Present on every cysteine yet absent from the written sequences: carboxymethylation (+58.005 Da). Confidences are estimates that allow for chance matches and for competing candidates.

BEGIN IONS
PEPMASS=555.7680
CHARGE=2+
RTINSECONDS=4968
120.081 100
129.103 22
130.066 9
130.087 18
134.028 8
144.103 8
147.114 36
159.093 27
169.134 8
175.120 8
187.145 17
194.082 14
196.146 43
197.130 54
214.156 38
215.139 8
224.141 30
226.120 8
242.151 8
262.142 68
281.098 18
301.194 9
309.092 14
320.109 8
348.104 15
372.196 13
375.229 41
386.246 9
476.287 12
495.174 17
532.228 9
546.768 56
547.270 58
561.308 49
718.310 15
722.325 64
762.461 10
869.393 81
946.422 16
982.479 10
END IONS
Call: QLFCWLDK
Probability correct: 80%
Lower-ranked matches: QLFCWIDK (15%)
I/L variants: identical fragment masses.
Fragment ions (best match):
y(1)	147.114
y(2)	262.142
y(3)	375.229
y(4)	561.308
y(5)	722.325
y(6)	869.393
y(7)	982.479
b(2)	242.151
y(1)-H2O	129.103
y(1)-NH3	130.087
b(2)-H2O	224.141
b(3)-NH3	372.196
b(4)-H2O	532.228
b(5)-H2O	718.310
b(7)-H2O	946.422
a(2)	214.156
precursor-H2O(2+)	546.768
int FC-CO	281.098
int FC	309.092
int CW-CO	320.109
int CW	348.104
int FCW	495.174
immonium F	120.081
immonium W	159.093
precursor-H2O(2+)+i	547.270

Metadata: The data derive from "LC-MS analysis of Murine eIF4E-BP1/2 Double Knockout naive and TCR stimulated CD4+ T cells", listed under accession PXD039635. Sampled organism(s): Mus musculus. Experimental condition: material: CD4+ T cells. The digest was prepared with trypsin. The spectra were recorded on Orbitrap Fusion.